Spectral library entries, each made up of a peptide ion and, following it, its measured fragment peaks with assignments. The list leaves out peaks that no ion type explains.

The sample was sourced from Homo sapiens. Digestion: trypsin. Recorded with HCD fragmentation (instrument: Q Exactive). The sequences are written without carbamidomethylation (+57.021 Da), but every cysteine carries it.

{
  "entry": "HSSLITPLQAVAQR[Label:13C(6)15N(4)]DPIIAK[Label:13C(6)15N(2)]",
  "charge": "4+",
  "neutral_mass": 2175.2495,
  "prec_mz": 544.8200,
  "peak_list": [[101.071, 31, "imm. Q"], [110.071, 75, "imm. H"], [137.116, 53, "y1-18"], [143.118, 7, "internal AV-28"], [155.127, 57, "y1"], [171.112, 11, "internal AV"], [183.113, 8, "internal SL-18"], [183.149, 79, "internal PL-28"], [185.128, 13, "internal IA"], [200.102, 12, "internal QA"], [201.124, 9, "internal SL"], [207.087, 7, "b2-18"], [208.155, 12, "y2-18"], [211.144, 44, "internal PL"], [225.098, 56, "b2"], [226.164, 84, "y2"], [242.149, 15, "internal LQ"], [294.119, 15, "b3-18"], [299.170, 8, "internal QAV"], [311.170, 17, "b6-18^2"], [312.129, 21, "b3"], [313.186, 7, "internal LQA"], [320.175, 20, "b6^2"], [324.227, 8, "internal PII"], [326.171, 10, "internal DPI"], [339.202, 28, "internal PLQ"], [339.247, 32, "y3"], [359.698, 10, "b7-18^2"], [397.217, 20, "a4"], [407.202, 40, "b4-18"], [410.242, 12, "internal PLQA"], [425.214, 100, "b4"], [510.305, 25, "a5"], [513.310, 11, "y14^3"], [520.288, 13, "b5-18"], [538.297, 74, "b5"], [549.383, 55, "y5"], [564.847, 7, "y10^2"], [600.359, 30, "y11^2"], [621.334, 75, "b6-18"], [639.344, 35, "b6"], [655.383, 9, "y12-18^2"], [655.881, 18, "y12-17^2"], [664.392, 42, "y12^2"], [720.933, 19, "y13^2"], [769.461, 25, "y14^2"], [1029.619, 17, "y9"], [1128.681, 11, "y10"]]
}
Reliability: 99%

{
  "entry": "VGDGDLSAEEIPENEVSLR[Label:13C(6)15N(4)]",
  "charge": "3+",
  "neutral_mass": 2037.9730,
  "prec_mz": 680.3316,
  "peak_list": [[102.055, 25, "imm. E"], [129.102, 27, "a2"], [185.127, 23, "y1"], [234.145, 9, "y4-17^2"], [286.139, 7, "internal GDL"], [288.117, 4, "internal SAE"], [298.211, 4, "y2"], [330.130, 4, "internal AEE"], [341.145, 9, "internal PEN"], [345.104, 9, "internal GDGD"], [385.247, 14, "y3"], [426.162, 5, "b5-18"], [444.169, 6, "b5"], [468.739, 5, "y8-17^2"], [470.186, 8, "internal PENE"], [477.249, 36, "y8^2"], [484.311, 24, "y4"], [529.259, 4, "a6"], [557.252, 5, "b6"], [613.357, 10, "y5"], [626.279, 5, "b7-18"], [697.320, 4, "b8-18"], [727.396, 36, "y6"], [733.359, 5, "y13-17^2"], [838.422, 5, "y7-18"], [839.412, 4, "y7-17"], [844.370, 8, "b9"], [856.442, 25, "y7"], [935.473, 4, "y8-18"], [936.462, 5, "y8-17"], [953.491, 100, "y8"]]
}
Reliability: 99%

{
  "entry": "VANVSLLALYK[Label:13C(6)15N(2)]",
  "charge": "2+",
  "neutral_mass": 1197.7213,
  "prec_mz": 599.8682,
  "peak_list": [[136.076, 24, "imm. Y"], [137.116, 21, "y1-18"], [143.118, 100, "a2"], [155.127, 34, "y1"], [171.113, 96, "b2"], [257.160, 12, "a3"], [283.139, 6, "internal NVS-18"], [285.156, 96, "b3"], [298.212, 16, "internal LLA"], [301.148, 5, "internal NVS"], [314.208, 27, "internal SLL"], [318.190, 48, "y2"], [356.229, 11, "y6-17^2"], [385.244, 44, "internal SLLA"], [431.275, 31, "y3"], [453.239, 12, "b5-18"], [502.312, 30, "y4"], [615.395, 23, "y5"], [728.476, 17, "y6"], [815.512, 72, "y7"], [914.571, 15, "y8"], [1028.615, 18, "y9"], [1099.663, 6, "y10"]]
}
Reliability: 99%

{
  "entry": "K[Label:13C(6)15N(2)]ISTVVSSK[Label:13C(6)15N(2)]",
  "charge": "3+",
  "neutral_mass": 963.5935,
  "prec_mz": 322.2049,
  "peak_list": [[137.116, 95, "y1-18"], [147.076, 13, "internal SS-28"], [155.127, 60, "y1"], [159.112, 4, "internal VS-28"], [169.096, 5, "internal VS-18"], [175.071, 11, "internal SS"], [187.106, 4, "internal VS"], [214.633, 3, "y4^2"], [222.205, 14, "a2"], [224.149, 18, "y2-18"], [232.192, 3, "b2-18"], [242.158, 67, "y2"], [250.199, 4, "b2"], [311.178, 4, "y3-18"], [329.190, 100, "y3"], [410.284, 12, "a4"], [420.267, 20, "b4-18"], [428.258, 46, "y4"], [438.281, 24, "b4"], [509.350, 10, "a5"], [519.338, 8, "b5-18"], [537.351, 8, "b5"]]
}
Reliability: 99%